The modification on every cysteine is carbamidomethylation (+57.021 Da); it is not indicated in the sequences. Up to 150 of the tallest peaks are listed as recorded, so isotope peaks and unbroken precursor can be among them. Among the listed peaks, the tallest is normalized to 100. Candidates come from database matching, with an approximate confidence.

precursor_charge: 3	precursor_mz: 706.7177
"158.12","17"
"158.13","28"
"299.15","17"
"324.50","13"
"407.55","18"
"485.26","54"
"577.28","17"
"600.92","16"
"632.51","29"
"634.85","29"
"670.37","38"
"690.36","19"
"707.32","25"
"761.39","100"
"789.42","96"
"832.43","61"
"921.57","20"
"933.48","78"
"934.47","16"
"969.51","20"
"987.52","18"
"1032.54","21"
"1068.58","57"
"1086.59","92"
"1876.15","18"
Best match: RVLGFSEPTVVTAALNCVGK, 0.90
Molecular formula: C93H156N26O28S | Calculated mass: 2117.1303 Da | Error: +0.5 ppm | Share of listed intensity explained: 76% | Cleavages seen: 8 of 19 | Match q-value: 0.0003 | Species: Homo sapiens | Precursor neutral mass: 2117.131 Da
Annotated peaks: 485.26 = b9-H2O²⁺, 577.28 = y5, 634.85 = b12-H2O²⁺, 670.37 = b13-H2O²⁺, 690.36 = y6, 761.39 = y7, 789.42 = b7, 832.43 = y8, 933.48 = y9, 969.51 = b9-H2O, 987.52 = b9, 1032.54 = y10, 1068.58 = b10-H2O, 1086.59 = b10

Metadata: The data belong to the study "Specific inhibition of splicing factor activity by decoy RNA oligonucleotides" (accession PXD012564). Sample organism: Homo sapiens. On-bead trypsin digestion of oligonucleotide pull-downs (DTT reduction, iodoacetamide alkylation in urea), C18 stage-tip desalting; nano-UPLC (Easy-nLC1000) with a 240-min gradient on a Q Exactive Plus, HCD; MaxQuant/Perseus label-free analysis. Sample conditions: strain: HEK293; material: nuclear extract; extract: biotinylated RNA oligonucleotide pull-down. Cleaved with trypsin. Fragments with a clear isotope pattern were recalculated as singly charged ions.